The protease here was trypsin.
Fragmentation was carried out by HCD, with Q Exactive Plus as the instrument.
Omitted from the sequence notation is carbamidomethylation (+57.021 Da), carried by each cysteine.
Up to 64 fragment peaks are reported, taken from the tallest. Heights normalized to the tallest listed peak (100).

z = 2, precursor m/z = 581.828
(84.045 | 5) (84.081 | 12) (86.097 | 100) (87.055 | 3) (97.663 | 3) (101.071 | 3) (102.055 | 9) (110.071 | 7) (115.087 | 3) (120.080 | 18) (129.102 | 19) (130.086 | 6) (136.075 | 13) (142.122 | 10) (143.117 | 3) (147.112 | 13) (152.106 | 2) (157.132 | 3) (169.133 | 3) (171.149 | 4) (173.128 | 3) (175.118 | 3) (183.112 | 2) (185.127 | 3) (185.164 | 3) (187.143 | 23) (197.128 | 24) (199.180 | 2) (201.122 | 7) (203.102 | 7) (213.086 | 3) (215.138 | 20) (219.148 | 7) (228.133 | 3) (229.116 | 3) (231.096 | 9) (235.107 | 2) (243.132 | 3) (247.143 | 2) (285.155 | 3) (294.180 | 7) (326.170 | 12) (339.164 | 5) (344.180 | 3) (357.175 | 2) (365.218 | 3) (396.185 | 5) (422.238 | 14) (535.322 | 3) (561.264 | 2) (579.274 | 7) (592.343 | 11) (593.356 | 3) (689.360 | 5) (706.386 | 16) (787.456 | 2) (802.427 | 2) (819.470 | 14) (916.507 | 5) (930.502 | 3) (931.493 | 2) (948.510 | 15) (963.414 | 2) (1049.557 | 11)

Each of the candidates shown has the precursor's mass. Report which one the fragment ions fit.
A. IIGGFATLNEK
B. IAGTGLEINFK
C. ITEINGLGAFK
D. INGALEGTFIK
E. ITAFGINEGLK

Answer: C, ITEINGLGAFK.

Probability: 99%
Explained peaks: imm. E-H2O = 84.045 | imm. K-NH3 = 84.081 | imm. L/I = 86.097 | imm. N = 87.055 | imm. E = 102.055 | imm. F = 120.080 | y1-H2O = 129.102 | y1-NH3 = 130.086 | y1 = 147.112 | a2 = 187.143 | b2-H2O = 197.128 | internal-TE-CO = 203.102 | internal-TE-H2O = 213.086 | b2 = 215.138 | internal-IN = 228.133 | internal-TE = 231.096 | internal-EI = 243.132 | internal-ING = 285.155 | y2 = 294.180 | b3-H2O = 326.170 | internal-EIN-H2O = 339.164 | b3 = 344.180 | internal-EIN = 357.175 | y3 = 365.218 | y4 = 422.238 | y5 = 535.322 | y6 = 592.343 | y7-NH3 = 689.360 | y7 = 706.386 | y8 = 819.470 | y9-H2O = 930.502 | y9-NH3 = 931.493 | y9 = 948.510 | y10 = 1049.557